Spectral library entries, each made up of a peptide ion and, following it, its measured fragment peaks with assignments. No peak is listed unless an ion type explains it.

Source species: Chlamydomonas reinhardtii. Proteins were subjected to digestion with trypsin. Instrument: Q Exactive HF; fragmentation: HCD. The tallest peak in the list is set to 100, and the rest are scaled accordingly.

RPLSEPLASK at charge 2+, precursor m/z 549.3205
129.102 96 y1-H2O
130.086 50 y1-NH3
147.113 92 y1
216.134 30 y2-H2O
234.145 100 y2
305.184 32 y3
340.690 36 b6 2+
583.321 71 b5
765.461 32 a7
793.458 45 b7
836.500 37 a8
864.488 49 b8
Posterior probability: 0.99

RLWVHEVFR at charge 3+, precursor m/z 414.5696
110.072 100 imm(H)
120.081 82 imm(F)
159.092 7 imm(W)
175.119 21 y1
305.161 7 y2-NH3
322.188 7 y2
344.182 13 y5 2+
346.702 10 b5 2+
421.257 17 y3
428.276 6 a3
456.271 16 b3
527.346 34 a4
550.299 41 y4
555.342 30 b4
687.354 12 y5
Posterior probability: 0.99

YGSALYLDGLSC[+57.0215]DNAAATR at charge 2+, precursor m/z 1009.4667
136.076 63 imm(Y)
175.119 38 y1
249.160 22 LY-CO internal
276.064 31 C[+57.0215]D internal
277.154 21 LY internal
290.113 28 b3-H2O
308.124 29 b3
347.203 22 y3
361.150 40 b4-H2O
379.160 29 b4
464.250 43 a5
474.237 21 b5-H2O
492.246 28 b5
603.322 47 y6
878.380 25 y8
965.409 76 y9
1135.516 100 y11
1250.544 91 y12
1363.627 74 y13
1526.694 58 y14
Posterior probability: 0.99